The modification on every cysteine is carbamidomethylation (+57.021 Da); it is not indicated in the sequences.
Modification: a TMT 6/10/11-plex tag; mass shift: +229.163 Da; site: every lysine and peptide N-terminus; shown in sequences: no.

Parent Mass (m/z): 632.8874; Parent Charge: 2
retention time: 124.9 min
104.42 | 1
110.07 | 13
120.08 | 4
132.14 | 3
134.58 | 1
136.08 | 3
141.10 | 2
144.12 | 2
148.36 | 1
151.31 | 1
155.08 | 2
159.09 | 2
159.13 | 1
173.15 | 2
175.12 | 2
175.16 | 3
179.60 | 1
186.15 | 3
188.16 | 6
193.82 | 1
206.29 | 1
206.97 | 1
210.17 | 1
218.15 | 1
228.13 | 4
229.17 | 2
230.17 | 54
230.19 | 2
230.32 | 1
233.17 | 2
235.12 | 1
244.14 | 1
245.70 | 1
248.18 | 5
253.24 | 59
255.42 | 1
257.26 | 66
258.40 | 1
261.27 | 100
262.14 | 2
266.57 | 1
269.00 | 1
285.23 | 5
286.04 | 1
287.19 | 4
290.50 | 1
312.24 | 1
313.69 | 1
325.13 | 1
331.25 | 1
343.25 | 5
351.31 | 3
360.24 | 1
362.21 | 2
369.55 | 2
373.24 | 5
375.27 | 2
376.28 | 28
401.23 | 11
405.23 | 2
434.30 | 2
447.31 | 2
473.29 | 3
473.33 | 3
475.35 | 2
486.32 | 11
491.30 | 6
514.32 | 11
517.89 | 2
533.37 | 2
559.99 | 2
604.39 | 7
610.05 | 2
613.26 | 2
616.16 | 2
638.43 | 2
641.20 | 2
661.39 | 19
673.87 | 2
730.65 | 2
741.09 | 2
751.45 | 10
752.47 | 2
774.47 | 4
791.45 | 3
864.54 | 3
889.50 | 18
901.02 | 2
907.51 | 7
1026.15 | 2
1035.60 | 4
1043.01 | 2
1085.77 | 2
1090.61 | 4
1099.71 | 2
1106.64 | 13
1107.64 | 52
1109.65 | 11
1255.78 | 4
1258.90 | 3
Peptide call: GNLFLDK (possible); else GNLFIDK (possible)
The sequence fits with Ile and with Leu.
Interpreted peaks, taking the likeliest candidate: {"y1": 376.28, "y2": 491.30, "y3": 604.39, "y4": 751.45, "y5": 864.54, "b1": 287.19, "b2": 401.23, "b3": 514.32, "b4": 661.39, "b5": 774.47, "b6": 889.50, "y2-H2O": 473.29, "a2": 373.24, "a3": 486.32, "imm F": 120.08, "tag ion": 230.17}

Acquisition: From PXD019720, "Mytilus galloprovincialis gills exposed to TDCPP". This sample is of Mytilus galloprovincialis origin. Proteolysis was carried out with trypsin. Spectrometer: LTQ Orbitrap Elite.